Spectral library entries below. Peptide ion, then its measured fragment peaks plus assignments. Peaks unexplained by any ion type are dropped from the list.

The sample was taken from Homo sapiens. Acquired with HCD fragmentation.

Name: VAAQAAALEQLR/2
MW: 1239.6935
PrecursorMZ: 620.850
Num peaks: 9
143.12 37 a2
171.11 73 b2
175.12 53 y1
242.15 28 b3
545.31 45 y4
658.39 57 y5
729.43 87 y6
800.46 100 y7
871.50 97 y8
Confidence: 0.99

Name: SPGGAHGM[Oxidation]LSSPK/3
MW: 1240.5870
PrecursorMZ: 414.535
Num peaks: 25
110.07 24 imm. H
129.10 24 y1-H2O
147.11 12 y1
157.10 74 a2
185.09 25 b2
226.15 23 y2-H2O
244.16 64 y2
323.14 20 int. GGAH
331.20 15 y3
385.52 76 y12+++
404.72 36 y8-CH4SO++
418.23 15 y4
420.20 9 int. PGGAH
436.72 38 y8++
447.20 9 b10-H2O++
468.75 9 y10-CH4SO++
497.26 100 y11-CH4SO++
500.74 12 y10++
529.26 86 y11++
531.31 18 y5
545.78 18 y12-CH4SO++
577.78 12 y12++
614.35 8 y6-CH4SO
671.37 51 y7-CH4SO
735.37 27 y7
Confidence: 0.99